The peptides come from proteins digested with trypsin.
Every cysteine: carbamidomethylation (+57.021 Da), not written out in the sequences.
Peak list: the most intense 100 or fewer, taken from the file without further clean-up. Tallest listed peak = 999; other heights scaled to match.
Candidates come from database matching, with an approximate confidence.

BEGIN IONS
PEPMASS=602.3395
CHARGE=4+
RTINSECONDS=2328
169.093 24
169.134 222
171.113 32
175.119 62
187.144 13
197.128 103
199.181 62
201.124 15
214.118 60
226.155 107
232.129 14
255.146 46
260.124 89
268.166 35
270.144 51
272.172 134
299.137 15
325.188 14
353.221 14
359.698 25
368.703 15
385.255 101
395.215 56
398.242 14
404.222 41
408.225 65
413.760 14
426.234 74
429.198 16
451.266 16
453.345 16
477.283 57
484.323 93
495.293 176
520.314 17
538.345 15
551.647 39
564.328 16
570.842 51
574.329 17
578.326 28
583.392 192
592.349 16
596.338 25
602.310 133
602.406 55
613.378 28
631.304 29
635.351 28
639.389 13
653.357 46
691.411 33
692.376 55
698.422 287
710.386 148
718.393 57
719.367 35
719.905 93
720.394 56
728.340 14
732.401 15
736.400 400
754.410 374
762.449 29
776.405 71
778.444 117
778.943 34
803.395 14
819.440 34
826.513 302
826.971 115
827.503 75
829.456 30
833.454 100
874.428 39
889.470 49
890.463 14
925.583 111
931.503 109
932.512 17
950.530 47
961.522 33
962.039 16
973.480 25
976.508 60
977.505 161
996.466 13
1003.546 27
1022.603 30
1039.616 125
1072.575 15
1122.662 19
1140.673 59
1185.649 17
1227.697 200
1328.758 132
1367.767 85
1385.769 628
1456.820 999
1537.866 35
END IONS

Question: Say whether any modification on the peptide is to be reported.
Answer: No, there is none to report.

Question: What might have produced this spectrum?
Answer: TGTPKPATPVAGTSTNVKDVVLPR
Match probability: 0.99

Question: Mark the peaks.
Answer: 169.134 -> int PV-CO | 171.113 -> int VA | 175.119 -> y1 | 197.128 -> int PV | 214.118 -> int NV | 226.155 -> int PK | 232.129 -> a3 | 255.146 -> y2-NH3 | 260.124 -> b3 | 268.166 -> int PVA | 270.144 -> int PAT | 272.172 -> y2 | 325.188 -> int PVAG | 368.703 -> b8-H2O^2 | 385.255 -> y3 | 398.242 -> int KPAT | 413.760 -> y7^2 | 426.234 -> b9^2 | 484.323 -> y4 | 495.293 -> int PKPAT | 520.314 -> y9^2 | 551.647 -> y16^3 | 570.842 -> y10^2 | 583.392 -> y5 | 592.349 -> int PKPATP | 635.351 -> b7-H2O | 653.357 -> b7 | 698.422 -> y6 | 719.905 -> y14-H2O^2 | 720.394 -> y14-NH3^2 | 736.400 -> b8-H2O | 754.410 -> b8 | 778.444 -> y15^2 | 778.943 -> y15^2 iso1 | 826.513 -> y7 | 826.971 -> y16^2 | 833.454 -> b9-H2O | 925.583 -> y8 | 950.530 -> b10 | 1003.546 -> b11-H2O | 1022.603 -> y9-NH3 | 1039.616 -> y9 | 1122.662 -> y10-H2O | 1140.673 -> y10 | 1227.697 -> y11 | 1328.758 -> y12 | 1367.767 -> y13-H2O | 1385.769 -> y13 | 1456.820 -> y14 | 1537.866 -> y15-H2O

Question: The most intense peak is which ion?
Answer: The peak at m/z 1456.820 belongs to y14, i.e. the last 14 residues (AGTSTNVKDVVLPR), charge 1+.

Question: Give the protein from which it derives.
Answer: UFD1 protein (SMACR_04187, A0A8S8ZMT4), residues 273 to 296.